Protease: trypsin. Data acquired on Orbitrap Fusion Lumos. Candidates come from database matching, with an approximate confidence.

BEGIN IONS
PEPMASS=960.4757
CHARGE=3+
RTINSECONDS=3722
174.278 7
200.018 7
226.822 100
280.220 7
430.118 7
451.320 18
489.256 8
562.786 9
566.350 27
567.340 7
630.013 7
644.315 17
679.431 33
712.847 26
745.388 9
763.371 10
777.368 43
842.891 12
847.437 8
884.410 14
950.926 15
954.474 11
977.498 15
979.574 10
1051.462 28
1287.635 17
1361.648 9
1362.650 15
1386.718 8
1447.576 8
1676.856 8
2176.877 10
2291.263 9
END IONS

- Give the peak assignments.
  {"y1+": 451.32, "y2+": 566.35, "y3+": 679.43, "y6+": 979.57, "b6+": 977.50, "b6++": 489.26, "b7++": 562.79, "b8+": 1287.64, "b8++": 644.32, "b9++": 712.85, "b10++": 777.37, "b11++": 842.89, "b13++": 950.93, "b15++": 1051.46, "b12-H2O++": 884.41, "prec-H2O+++": 954.47}

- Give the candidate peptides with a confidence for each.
  (tmtpro)-TREGNDFYHEMTDSNVIDK(tmtpro), 0.99